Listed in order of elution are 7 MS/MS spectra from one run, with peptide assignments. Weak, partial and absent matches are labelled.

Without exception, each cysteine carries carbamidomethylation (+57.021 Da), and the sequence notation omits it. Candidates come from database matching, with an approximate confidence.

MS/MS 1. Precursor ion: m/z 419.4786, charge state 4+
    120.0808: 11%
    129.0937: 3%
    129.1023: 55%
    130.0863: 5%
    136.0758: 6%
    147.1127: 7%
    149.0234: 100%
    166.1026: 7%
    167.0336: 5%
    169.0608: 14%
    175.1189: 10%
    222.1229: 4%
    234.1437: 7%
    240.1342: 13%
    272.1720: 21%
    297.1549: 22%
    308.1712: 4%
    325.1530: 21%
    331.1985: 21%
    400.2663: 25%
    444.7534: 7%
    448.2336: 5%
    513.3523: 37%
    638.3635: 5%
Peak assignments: 147.1127 = y1 | 234.1437 = y2 | 331.1985 = y3 | 166.1026 = y3++ | 638.3635 = y6 | 444.7534 = y8++ | 129.1023 = y1-H2O | 130.0863 = y1-NH3 | 240.1342 = b2-H2O
Best hit: EKANGSTVHIGIHPSK [0.90]

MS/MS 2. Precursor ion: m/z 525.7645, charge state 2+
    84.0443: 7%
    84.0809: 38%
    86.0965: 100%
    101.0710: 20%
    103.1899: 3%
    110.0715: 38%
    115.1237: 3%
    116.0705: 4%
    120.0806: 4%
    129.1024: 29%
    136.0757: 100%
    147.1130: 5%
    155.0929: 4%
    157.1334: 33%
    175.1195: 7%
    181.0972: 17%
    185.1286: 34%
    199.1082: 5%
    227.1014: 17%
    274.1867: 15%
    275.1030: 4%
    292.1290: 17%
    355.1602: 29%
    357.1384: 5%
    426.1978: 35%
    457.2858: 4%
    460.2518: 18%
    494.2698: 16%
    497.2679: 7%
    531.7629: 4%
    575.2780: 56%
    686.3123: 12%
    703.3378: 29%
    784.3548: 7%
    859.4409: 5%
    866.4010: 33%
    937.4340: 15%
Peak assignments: 175.1195 = y1 | 703.3378 = y6 | 866.4010 = y7 | 937.4340 = y8 | 185.1286 = b2 | 686.3123 = y6-NH3 | 157.1334 = a2 | 84.0443 = imm E-H2O | 86.0965 = imm L/I | 101.0710 = imm Q | 136.0757 = imm Y
Best hit: IAYEQVGDR [0.60]; IAYQEVGDR [0.10]
The peaks leave doubt about the order of one residue pair.

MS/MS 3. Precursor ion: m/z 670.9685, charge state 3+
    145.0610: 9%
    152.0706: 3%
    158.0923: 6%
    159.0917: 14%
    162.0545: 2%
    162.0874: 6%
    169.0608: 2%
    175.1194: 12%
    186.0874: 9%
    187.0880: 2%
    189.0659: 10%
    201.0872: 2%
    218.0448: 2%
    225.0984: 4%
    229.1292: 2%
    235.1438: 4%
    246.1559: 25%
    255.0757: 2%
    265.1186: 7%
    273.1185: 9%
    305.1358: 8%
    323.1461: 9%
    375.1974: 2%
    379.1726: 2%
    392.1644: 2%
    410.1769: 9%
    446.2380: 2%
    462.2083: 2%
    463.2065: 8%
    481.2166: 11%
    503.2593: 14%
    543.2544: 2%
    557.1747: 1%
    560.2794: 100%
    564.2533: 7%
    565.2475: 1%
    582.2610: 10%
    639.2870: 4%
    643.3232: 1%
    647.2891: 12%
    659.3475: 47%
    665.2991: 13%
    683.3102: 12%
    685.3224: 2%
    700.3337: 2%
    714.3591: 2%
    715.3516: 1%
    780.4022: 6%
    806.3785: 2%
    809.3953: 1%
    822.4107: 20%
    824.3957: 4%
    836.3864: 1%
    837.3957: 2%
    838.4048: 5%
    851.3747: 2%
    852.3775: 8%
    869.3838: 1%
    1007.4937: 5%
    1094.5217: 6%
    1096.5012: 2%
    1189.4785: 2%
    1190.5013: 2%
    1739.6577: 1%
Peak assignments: none
Best hit: not identified

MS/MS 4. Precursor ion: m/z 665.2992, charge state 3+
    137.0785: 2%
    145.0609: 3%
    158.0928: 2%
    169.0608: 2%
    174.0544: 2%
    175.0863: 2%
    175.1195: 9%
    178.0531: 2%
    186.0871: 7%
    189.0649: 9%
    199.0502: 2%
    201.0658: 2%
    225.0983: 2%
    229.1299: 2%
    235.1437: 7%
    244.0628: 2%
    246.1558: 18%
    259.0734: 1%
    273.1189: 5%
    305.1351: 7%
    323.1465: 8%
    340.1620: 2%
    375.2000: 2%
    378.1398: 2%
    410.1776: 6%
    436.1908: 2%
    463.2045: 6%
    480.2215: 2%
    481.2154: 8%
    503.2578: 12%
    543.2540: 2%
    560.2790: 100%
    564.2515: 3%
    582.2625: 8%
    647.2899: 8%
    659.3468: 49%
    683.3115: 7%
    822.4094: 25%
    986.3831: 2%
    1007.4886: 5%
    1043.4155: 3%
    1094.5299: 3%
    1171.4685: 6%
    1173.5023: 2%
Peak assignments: none
Best hit: no peptide assigned

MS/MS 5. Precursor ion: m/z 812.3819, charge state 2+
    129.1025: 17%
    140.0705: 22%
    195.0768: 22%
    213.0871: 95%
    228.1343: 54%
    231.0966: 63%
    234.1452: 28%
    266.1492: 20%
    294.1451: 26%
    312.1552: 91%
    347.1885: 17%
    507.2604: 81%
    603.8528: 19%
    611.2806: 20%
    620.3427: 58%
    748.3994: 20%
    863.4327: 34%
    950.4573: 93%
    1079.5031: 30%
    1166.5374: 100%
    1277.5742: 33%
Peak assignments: none
Best hit: unidentified

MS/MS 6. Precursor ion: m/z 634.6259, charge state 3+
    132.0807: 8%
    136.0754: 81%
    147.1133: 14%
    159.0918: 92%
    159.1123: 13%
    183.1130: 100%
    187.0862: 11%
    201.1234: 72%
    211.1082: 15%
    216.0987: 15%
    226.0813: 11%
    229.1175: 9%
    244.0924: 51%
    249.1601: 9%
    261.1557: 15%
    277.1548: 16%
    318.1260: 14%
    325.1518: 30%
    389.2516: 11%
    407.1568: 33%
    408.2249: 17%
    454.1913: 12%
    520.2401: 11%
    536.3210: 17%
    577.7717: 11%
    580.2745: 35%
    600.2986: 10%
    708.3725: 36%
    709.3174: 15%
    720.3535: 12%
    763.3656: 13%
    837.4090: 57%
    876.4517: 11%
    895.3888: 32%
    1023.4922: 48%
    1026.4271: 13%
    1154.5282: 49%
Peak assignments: none
Best hit: no peptide assigned
Seems to contain ions of: EVNEYLMWEGDFGGKK (3+), giving 147.1133 = y1 | 229.1175 = b2 | 389.2516 = y4 | 536.3210 = y5 | 708.3725 = y7 | 837.4090 = y8 | 1023.4922 = y9 | 1154.5282 = y10

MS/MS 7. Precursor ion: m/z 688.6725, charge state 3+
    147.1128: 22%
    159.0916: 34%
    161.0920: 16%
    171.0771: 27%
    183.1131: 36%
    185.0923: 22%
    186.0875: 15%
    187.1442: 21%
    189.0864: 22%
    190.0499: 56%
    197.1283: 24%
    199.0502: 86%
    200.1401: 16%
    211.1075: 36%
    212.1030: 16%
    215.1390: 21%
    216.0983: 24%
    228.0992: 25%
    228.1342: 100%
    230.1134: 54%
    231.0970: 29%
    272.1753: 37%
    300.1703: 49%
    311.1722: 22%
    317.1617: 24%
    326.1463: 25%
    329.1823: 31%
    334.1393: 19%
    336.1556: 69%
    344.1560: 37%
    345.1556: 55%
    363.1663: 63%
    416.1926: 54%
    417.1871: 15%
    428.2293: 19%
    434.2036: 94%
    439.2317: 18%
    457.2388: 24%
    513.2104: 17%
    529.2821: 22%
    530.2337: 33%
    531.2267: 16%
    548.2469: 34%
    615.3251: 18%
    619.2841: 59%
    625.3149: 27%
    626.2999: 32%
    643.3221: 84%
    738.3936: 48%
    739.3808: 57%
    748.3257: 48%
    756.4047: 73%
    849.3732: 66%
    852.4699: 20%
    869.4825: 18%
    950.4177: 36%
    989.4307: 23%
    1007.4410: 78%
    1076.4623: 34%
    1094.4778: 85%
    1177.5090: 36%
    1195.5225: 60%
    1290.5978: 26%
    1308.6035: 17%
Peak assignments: none
Best hit: no reliable match

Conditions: The sample was prepared from Caenorhabditis elegans. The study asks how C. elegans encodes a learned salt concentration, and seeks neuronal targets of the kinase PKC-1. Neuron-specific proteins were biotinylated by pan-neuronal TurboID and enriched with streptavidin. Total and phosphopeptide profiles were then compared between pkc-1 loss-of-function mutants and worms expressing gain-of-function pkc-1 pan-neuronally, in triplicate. The sample: material: whole animals, neuronal proteins labelled by TurboID; genotype: pkc-1(nj3) loss of function; pan-neuronal TurboID; time: young adult; extract: streptavidin-enriched proteins, total peptides. Protease: trypsin. The measurements used Q Exactive HF as the mass spectrometer and HCD for fragmentation.